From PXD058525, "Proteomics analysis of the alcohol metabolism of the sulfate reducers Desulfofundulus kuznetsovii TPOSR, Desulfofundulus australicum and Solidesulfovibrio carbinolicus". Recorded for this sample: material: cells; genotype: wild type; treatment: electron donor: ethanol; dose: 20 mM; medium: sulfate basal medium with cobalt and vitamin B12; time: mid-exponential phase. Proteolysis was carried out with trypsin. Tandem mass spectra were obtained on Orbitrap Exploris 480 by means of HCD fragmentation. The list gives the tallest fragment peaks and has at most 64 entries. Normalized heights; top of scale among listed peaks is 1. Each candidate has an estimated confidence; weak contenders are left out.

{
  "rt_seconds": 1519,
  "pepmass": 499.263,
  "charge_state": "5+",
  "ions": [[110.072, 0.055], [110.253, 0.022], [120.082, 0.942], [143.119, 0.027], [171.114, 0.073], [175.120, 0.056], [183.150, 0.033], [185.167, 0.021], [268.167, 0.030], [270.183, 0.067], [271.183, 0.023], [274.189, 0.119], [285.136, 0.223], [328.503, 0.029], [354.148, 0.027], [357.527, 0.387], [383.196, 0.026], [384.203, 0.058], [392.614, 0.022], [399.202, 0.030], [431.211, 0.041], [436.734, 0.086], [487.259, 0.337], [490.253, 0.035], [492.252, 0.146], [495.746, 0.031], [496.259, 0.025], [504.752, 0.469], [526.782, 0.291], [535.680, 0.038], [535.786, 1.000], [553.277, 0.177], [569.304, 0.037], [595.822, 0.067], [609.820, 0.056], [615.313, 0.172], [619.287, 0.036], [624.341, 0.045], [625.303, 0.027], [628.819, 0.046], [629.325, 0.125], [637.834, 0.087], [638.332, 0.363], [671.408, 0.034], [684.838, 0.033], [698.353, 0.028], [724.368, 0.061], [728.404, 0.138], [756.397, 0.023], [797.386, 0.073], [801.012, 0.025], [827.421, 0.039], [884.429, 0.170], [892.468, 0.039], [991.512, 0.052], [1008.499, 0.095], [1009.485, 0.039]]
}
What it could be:
  FHVTGLTHDPLGFPTSRPEEVR (secure)
PTMs: none; Calculated mass: 2491.2608 Da; Observed mass: 2491.279 Da
Assignments:
imm. H: 110.072
imm. F: 120.082
internal GL-CO: 143.119
internal GL: 171.114
y1: 175.120
internal PLG: 268.167
y2: 274.189
b2: 285.136
y9^3: 357.527
internal DPLG: 383.196
b3: 384.203
y7^2: 436.734
y8^2: 487.259
b9-H2O^2: 495.746
b9^2: 504.752
y9-H2O^2: 526.782
y9^2: 535.786
b10^2: 553.277
b11^2: 609.820
y11-H2O^2: 628.819
y5: 629.325
y11^2: 637.834
b12^2: 638.332
b9: 1008.499